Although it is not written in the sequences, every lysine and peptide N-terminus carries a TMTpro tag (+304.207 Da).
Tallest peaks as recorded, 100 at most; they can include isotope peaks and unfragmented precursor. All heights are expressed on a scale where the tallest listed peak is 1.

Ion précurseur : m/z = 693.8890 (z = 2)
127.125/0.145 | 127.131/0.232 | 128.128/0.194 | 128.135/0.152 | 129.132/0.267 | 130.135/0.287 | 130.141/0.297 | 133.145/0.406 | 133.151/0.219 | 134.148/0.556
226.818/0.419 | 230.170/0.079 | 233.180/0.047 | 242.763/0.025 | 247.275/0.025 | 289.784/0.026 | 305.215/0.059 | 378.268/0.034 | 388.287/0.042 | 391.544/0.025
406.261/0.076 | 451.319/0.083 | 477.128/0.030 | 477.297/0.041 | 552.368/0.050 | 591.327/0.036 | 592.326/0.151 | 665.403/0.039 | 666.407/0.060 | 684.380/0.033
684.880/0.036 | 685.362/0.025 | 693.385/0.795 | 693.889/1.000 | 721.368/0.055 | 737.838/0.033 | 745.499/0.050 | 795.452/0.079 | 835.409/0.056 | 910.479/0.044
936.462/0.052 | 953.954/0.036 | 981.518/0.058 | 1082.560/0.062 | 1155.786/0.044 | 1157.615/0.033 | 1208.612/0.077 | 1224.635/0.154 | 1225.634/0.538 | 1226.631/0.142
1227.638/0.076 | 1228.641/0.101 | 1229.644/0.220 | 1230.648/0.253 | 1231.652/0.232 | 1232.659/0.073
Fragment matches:
  451.319 y1 +K
  552.368 y2 +T
  666.407 y3 +N
  795.452 y4 +E
  910.479 y5 +D
  981.518 y6 +A
  406.261 b1 +T
  477.297 b2 +A
  592.326 b3 +D
  721.368 b4 +E
  835.409 b5 +N
  936.462 b6 +T
  378.268 a1
  684.880 precursor-H2O(2+)
  693.889 precursor(2+)
  305.215 tag ion
  127.125 reporter ion
  127.131 reporter ion
  128.128 reporter ion
  128.135 reporter ion
  129.132 reporter ion
  130.135 reporter ion
  130.141 reporter ion
  133.145 reporter ion
  133.151 reporter ion
  134.148 reporter ion
Top candidate: TADENTK, probability 0.99
Mass error: -0.9 ppm
Share of listed intensity explained: 55%
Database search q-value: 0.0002
From protein: Putative phosphoenolpyruvate carboxylase (Bd1052, Q6MP17)
Observed mass: 1385.763 Da

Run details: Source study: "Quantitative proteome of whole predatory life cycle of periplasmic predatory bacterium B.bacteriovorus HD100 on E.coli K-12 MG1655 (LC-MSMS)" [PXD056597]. Source organism: Bdellovibrio bacteriovorus HD100. Recorded for this sample: strain: HD100 and K-12 MG1655; material: cell pellet; genotype: wild type; medium: Ca/HEPES buffer. The digesting enzyme was trypsin. Analysis was carried out on Orbitrap Fusion Lumos.